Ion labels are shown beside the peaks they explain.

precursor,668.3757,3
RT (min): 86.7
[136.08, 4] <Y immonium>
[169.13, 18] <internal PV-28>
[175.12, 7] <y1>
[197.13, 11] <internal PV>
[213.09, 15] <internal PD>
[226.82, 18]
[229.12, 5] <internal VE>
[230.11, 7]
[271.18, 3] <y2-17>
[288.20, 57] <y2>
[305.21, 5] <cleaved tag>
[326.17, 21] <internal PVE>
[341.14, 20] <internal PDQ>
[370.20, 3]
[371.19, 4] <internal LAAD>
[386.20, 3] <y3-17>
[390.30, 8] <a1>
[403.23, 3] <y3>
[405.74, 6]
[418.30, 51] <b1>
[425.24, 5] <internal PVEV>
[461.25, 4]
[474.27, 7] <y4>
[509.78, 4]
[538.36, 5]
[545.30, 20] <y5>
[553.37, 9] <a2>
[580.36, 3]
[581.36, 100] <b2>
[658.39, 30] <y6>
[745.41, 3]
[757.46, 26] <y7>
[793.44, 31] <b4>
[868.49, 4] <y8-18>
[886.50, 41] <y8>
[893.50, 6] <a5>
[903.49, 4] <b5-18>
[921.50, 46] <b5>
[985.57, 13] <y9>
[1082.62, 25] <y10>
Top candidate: [TMTpro]-LYPDQPVEVLAADLR
P(correct): 99%
Mods: a TMTpro tag on the N-terminus
Chemical formula: C85[13C]7H148N20[15N]2O27
Calculated mass: 2002.1060 Da
Mass error: -0.4 ppm
Matched intensity: 92%
Bonds covered: 13 of 14
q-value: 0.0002
Measured neutral mass: 2002.105 Da
Residues whose order the peaks leave open: P3-D4

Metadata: Digestion protease: trypsin. These spectra were measured on Orbitrap Fusion Lumos.